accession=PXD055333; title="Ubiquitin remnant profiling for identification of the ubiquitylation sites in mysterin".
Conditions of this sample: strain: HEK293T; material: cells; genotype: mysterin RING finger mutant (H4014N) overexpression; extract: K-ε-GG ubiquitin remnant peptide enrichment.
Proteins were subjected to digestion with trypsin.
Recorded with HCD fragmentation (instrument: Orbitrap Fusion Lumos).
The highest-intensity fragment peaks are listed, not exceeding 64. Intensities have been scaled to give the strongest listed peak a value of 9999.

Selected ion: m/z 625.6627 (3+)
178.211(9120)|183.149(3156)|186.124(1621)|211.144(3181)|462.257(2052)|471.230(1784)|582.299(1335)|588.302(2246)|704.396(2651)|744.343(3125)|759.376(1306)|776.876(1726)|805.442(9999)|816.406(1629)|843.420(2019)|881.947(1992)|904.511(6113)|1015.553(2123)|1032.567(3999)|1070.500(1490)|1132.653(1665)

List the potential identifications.
LPLMEC(+57.02)VQVTK(+114.04)DVTK
Match probability: 99%

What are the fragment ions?
183.149: a2; 211.144: b2; 462.257: y4; 471.230: int(PLME); 704.396: y5; 744.343: b6; 805.442: y6; 904.511: y7; 1032.567: y8